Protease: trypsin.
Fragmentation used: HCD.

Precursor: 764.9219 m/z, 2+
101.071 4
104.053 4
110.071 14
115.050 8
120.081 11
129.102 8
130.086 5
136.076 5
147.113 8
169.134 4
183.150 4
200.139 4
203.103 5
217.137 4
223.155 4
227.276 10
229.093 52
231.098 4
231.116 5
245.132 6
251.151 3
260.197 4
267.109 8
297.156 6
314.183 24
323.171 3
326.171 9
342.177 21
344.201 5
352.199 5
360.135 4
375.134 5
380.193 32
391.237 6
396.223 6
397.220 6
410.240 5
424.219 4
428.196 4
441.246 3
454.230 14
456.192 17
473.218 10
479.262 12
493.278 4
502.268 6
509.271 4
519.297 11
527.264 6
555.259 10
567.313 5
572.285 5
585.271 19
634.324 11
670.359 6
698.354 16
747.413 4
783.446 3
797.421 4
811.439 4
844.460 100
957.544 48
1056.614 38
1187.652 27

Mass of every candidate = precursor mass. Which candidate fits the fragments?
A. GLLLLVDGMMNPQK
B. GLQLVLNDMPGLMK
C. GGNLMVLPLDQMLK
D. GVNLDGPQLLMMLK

The answer is C, GGNLMVLPLDQMLK.

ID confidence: probable, 90%
Ion assignments: 844.460 is y7, 229.093 is b3, 957.544 is y8, 1056.614 is y9, 1187.652 is y10, 314.183 is a4, 342.177 is b4, 585.271 is int PLDQM, 456.192 is b5-NH3, 698.354 is int PLDQML, 454.230 is int PLDQ, 634.324 is y5, 519.297 is y4, 555.259 is b6-NH3, 473.218 is b5, 326.171 is int PLD, 129.102 is y1-H2O, 147.113 is y1, 115.050 is b2, 245.132 is int LM, 391.237 is y3, 502.268 is y4-NH3, 572.285 is b6, 130.086 is y1-NH3, 344.201 is int LMV, 231.116 is int MV, 375.134 is int DQM, 217.137 is int LM-CO, 260.197 is y2, 101.071 is immonium Q, 747.413 is y6, 104.053 is immonium M